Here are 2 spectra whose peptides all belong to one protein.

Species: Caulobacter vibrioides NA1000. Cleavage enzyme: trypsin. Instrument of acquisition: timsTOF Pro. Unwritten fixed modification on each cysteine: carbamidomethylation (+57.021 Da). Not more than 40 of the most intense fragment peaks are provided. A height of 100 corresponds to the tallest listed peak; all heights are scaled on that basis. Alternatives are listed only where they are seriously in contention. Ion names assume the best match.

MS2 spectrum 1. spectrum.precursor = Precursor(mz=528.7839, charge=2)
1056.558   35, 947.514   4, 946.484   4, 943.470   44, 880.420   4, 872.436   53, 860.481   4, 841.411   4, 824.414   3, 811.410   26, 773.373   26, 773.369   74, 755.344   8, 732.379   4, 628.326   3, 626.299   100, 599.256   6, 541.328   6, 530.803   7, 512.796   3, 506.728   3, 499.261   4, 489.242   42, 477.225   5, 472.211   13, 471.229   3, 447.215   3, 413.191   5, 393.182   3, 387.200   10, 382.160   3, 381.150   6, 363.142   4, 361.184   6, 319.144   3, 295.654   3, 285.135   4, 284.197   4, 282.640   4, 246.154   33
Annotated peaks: 246.154 y2; 361.184 y3; 489.242 y4; 626.299 y5; 773.369 y6; 872.436 y7; 943.470 y8; 284.197 b3; 811.410 b7; 471.229 y4-H2O; 472.211 y4-NH3; 1056.558 parent; 285.135 internal FH; 381.150 internal HQD; 413.191 internal FHQ
Call: LAVFHQDAR
Reliability: very strong

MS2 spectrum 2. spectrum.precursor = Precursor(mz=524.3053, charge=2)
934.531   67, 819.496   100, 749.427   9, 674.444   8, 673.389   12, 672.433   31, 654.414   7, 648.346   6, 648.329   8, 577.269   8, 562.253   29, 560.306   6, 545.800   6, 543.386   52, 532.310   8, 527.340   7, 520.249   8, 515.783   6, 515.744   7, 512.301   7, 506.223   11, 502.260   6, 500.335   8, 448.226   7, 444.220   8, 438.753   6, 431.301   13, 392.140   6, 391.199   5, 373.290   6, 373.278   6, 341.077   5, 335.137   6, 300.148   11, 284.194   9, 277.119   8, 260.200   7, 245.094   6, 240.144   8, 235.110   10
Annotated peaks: 260.200 y2; 373.278 y3; 543.386 y5; 672.433 y6; 819.496 y7; 934.531 y8; 654.414 y6-H2O; 277.119 internal FE
Call: LDFELGIIK
Reliability: very strong

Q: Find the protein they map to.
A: DNA polymerase III subunit alpha (dnaE1, B8GWS6).

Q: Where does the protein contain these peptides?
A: LDFELGIIK (328-336), LAVFHQDAR (790-798).

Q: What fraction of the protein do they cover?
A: 18 of 1143 residues (2%).